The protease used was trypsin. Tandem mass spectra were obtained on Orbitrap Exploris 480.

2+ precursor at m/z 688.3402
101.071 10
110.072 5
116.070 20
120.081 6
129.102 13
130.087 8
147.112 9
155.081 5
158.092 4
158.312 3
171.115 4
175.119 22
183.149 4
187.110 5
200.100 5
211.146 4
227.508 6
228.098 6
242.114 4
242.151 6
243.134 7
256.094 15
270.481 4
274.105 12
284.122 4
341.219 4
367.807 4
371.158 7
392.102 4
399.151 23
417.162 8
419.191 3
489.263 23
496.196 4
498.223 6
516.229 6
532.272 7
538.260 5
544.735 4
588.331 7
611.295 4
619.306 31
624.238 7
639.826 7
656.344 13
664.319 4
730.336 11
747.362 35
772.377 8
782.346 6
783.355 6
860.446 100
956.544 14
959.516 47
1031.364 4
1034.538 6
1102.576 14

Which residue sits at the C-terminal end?
Arginine, i.e. R.

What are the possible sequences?
1) DGTE[+14.0157]VLQSIEDR	high

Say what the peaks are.
immonium Q (101.071), y1-NH3 (158.092), y1 (175.119), int. LQ (242.151), int. E[+14.0157]V (243.134), b3-H2O (256.094), b3 (274.105), int. VLQ (341.219), b4-H2O (399.151), b4 (417.162), y3 (419.191), b5-H2O (498.223), b5 (516.229), y4 (532.272), y5 (619.306), y6-NH3 (730.336), y6 (747.362), y7 (860.446), y8 (959.516), y9 (1102.576)